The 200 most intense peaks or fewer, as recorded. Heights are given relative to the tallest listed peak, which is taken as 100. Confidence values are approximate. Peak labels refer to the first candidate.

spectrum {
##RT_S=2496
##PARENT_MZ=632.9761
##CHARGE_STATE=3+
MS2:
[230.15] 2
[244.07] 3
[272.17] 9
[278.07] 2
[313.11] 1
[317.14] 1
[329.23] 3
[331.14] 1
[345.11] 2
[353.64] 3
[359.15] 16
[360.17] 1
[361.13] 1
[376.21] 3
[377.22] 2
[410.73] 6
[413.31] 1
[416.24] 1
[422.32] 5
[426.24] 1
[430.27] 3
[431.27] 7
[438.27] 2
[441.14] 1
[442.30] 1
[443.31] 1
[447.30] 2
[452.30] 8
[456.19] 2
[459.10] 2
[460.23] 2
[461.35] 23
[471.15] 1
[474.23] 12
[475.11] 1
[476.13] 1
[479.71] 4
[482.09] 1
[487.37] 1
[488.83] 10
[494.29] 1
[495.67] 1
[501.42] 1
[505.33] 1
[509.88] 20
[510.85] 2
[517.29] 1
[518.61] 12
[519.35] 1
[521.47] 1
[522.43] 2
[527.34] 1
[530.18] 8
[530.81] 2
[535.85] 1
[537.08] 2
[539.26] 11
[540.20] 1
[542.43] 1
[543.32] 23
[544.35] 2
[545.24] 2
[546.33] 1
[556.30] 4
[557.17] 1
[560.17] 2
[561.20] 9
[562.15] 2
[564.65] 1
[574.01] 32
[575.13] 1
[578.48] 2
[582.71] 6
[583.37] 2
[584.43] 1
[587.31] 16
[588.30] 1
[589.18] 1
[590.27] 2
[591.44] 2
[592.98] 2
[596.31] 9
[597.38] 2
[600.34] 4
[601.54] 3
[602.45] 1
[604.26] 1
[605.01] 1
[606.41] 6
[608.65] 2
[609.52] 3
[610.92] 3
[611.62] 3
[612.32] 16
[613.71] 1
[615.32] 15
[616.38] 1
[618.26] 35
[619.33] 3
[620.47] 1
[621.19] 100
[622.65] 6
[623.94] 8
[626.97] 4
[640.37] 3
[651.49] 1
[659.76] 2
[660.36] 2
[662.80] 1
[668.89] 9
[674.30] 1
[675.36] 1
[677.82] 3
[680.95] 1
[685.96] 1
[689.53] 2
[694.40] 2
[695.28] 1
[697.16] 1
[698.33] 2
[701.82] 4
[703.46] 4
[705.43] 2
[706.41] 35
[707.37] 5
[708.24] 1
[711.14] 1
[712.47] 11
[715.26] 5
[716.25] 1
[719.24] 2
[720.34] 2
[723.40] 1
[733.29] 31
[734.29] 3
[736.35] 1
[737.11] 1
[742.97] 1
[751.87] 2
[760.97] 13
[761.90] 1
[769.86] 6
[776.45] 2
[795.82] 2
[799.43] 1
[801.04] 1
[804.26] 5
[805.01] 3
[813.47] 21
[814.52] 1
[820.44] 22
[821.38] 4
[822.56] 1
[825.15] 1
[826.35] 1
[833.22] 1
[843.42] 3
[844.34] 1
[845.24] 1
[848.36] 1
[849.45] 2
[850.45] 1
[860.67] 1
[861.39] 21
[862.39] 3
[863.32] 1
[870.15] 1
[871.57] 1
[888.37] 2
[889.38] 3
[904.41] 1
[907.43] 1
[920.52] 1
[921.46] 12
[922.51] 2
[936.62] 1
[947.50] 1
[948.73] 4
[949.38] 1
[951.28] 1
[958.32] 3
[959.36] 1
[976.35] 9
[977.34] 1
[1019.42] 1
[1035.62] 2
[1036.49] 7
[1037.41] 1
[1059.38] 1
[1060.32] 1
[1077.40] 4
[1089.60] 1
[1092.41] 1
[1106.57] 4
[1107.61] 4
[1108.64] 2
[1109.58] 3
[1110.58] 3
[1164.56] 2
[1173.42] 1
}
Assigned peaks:
y2 272.17
y3 359.15
y4 474.23
y5 561.20
y6 618.26
y7 733.29
y8 861.39
y8^2+ 431.27
y9 976.35
y9^2+ 488.83
y10 1077.40
y10^2+ 539.26
y11^2+ 596.31
y12^2+ 677.82
b1 329.23
b2 430.27
b3 543.32
b4 706.41
b5 820.44
b6 921.46
b6^2+ 461.35
b7 1036.49
b7^2+ 518.61
b11^2+ 712.47
b12^2+ 769.86
b13^2+ 813.47
y10-H2O^2+ 530.18
y11-H2O^2+ 587.31
b7-H2O^2+ 509.88
b8-H2O^2+ 574.01
b12-H2O^2+ 760.97
b10^2+ or y12-H2O^2+ 668.89
y3 iso1 360.17
y4 iso1 475.11
b3 iso1 544.35
y5 iso1 562.15
y6 iso1 619.33
b4 iso1 707.37
b5 iso1 821.38
y8 iso1 862.39
b6 iso1 922.51
y9 iso1 977.34
b7 iso1 1037.41
Proposed peptides: {"[TMT6plex]-VTLYNTDQDGSDSPR": 0.99}
Modifications: a TMT 6/10/11-plex tag on the N-terminus | Formula: C76[13C]4H126N21[15N]O31 | Precursor mass error: +0.0 ppm | Bond coverage: 13 of 14 | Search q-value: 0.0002 | Protein: Forkhead box protein J3 (FOXJ3, Q9UPW0) | Residues: 211-225 | Organism: Homo sapiens

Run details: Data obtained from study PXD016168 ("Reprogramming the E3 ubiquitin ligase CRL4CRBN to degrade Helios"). The sample comes from Homo sapiens. Conditions of this sample: run type: fraction series; strain: Jurkat; material: cells; health: T-cell acute lymphoblastic leukemia cell line; time: 4 hours; tmt channels: vehicle (DMSO) x3, ALV1 1 µM, ALV2 1 µM; fraction: 5. Cleaved with trypsin. The mass spectrometer used was Orbitrap Fusion Lumos, with CID as the fragmentation method. Fragment tolerance: 0.5 m/z.